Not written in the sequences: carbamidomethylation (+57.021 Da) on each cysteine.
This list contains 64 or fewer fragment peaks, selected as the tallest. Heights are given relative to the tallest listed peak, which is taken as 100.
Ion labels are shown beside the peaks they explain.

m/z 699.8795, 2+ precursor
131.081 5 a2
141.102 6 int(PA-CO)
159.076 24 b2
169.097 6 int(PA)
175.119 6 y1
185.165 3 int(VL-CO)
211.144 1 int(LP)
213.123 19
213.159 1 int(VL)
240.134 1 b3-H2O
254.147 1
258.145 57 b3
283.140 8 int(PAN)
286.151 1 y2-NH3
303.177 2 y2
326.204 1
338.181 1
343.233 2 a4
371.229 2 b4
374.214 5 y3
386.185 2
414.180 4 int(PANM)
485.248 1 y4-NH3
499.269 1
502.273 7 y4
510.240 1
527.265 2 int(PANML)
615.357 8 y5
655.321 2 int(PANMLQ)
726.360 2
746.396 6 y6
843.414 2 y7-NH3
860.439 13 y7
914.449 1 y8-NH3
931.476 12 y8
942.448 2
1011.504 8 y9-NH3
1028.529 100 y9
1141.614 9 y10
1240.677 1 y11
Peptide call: SAVLPANMLQAQR
Probability correct: 99%
PTMs: none | Calculated monoisotopic mass: 1397.7449 Da | Intensity explained: 91% | Backbone bonds with an ion: 11 of 12 | Residues the ladder does not order: S1-A2

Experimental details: Organisms in this study: Spodoptera frugiperda and Trichoplusia ni. Recorded for this sample: strain: Sf21; material: cells; extract: tryptic peptides, high pH reversed-phase prefractionated; method: MaxQuant Andromeda peak list, HCD FTMS. Peptides were generated by digestion with trypsin. Where isotope peaks gave a fragment's charge, it was converted to its singly charged m/z.